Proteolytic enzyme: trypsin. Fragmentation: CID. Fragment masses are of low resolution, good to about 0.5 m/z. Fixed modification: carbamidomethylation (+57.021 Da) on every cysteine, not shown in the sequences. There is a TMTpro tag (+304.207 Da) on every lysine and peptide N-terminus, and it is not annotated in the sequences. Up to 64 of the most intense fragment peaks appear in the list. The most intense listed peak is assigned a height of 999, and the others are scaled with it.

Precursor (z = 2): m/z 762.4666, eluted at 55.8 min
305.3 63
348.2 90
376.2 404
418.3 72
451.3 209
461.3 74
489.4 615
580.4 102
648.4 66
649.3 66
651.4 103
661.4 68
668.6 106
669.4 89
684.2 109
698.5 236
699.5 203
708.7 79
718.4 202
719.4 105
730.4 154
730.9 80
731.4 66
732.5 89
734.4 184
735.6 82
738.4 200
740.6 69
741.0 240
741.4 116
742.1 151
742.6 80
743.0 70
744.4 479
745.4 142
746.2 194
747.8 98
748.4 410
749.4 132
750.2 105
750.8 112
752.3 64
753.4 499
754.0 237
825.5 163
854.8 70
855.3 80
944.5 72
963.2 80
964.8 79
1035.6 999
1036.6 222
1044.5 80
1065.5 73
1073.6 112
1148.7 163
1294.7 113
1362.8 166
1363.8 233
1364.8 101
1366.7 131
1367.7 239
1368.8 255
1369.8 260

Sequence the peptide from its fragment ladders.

The precursor ion (m/z 762.4666, charge 2+) has a neutral mass of 1522.919 Da.

The y-ion series, read from the C-terminus, with a start of 19.018 (water plus a proton):
y1 451.3: +432.3 = K(+304.21)
y2 580.4: +129.1 = E
y3 651.4: +71.0 = A
y4 738.4: +87.0 = S
y5 825.5: +87.1 = S
y7 1035.6: +210.1 = perhaps L/I + P (order unknown)
y8 1148.7: +113.1 = L/I
What remains between the final y ion and the whole peptide (MH+)? 375.2 = A with the terminal +304.21

Start at 1.007 (a proton) and follow the b series from the N-terminus:
b1 376.2: +375.2 = A with the terminal +304.21
b2 489.4: +113.2 = L/I
b(n) 944.5: +455.1 = an unassigned stretch
b(n) 1073.6: +129.1 = E
How far from the last b ion to MH+ minus water? 432.3 = K(+304.21)

From these steps alone: AL[210.1]SSAEK. Any L could be I.

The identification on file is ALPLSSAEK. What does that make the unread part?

210.1 = PL (calculated 210.137)
Peptide mass: 1522.922 Da (calculated).

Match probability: 0.99
Ion assignments:
- a1, 348.2
- b1, 376.2
- y1, 451.3
- a2, 461.3
- b2, 489.4
- y2, 580.4
- y3, 651.4
- y4, 738.4
- parent-H2O²⁺, 753.4
- y5, 825.5
- b7, 944.5
- y7, 1035.6
- y7 13C, 1036.6
- b8, 1073.6
- y8, 1148.7